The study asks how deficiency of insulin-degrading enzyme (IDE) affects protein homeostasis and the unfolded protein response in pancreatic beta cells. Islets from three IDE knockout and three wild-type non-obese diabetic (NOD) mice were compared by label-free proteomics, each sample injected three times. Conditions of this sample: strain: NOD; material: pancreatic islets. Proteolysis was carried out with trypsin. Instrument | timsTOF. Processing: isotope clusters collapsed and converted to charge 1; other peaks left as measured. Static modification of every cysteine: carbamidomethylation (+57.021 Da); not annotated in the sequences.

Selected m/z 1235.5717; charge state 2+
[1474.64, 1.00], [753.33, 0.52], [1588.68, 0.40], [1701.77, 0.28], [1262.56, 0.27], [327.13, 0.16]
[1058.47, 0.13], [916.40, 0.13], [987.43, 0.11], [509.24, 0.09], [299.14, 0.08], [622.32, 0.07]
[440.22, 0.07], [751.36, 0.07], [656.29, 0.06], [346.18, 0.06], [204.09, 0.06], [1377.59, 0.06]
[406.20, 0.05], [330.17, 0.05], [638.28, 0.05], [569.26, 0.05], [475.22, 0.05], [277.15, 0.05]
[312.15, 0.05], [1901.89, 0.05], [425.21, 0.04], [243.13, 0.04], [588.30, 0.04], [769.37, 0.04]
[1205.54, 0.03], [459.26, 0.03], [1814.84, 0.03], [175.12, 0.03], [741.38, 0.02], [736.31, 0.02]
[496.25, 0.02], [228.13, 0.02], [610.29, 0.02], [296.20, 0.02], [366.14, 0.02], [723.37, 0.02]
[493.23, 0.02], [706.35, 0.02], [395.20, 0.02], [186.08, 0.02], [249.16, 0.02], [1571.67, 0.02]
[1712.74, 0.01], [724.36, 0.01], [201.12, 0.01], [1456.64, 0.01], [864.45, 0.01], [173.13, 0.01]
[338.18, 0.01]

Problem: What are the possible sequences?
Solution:
1. YYLESILNPDGFAAYPCASYR - 99%

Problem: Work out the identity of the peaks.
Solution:
int. SI-CO	173.13
y1	175.12
int. SI	201.12
int. LN	228.13
int. LE	243.13
int. YL-CO	249.16
int. YL	277.15
a2	299.14
int. LES-H2O	312.15
b2	327.13
int. LES	330.17
y2	338.18
int. YLE	406.20
y3	425.21
b3	440.22
int. YLES	493.23
y4	496.25
b4	569.26
b5-H2O	638.28
b5	656.29
y6-NH3	736.31
a6	741.38
b6-H2O	751.36
y6	753.33
b6	769.37
b7-H2O	864.45
y7	916.40
y8	987.43
y9	1058.47
y10	1205.54
y11	1262.56
y12	1377.59
y13-H2O	1456.64
y13	1474.64
y14-NH3	1571.67
y14	1588.68
y15	1701.77
y17	1901.89

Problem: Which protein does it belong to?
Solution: Inactive pancreatic lipase-related protein 1 (Pnliprp1, Q5BKQ4), residues 287 to 307.

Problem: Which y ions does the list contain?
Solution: y1, y2, y3, y4, y6, y7, y8, y9, y10, y11, y12, y13, y14, y15 and y17.

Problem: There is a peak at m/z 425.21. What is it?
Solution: At m/z 425.21: y3, corresponding to the last 3 residues (SYR), charge 1+.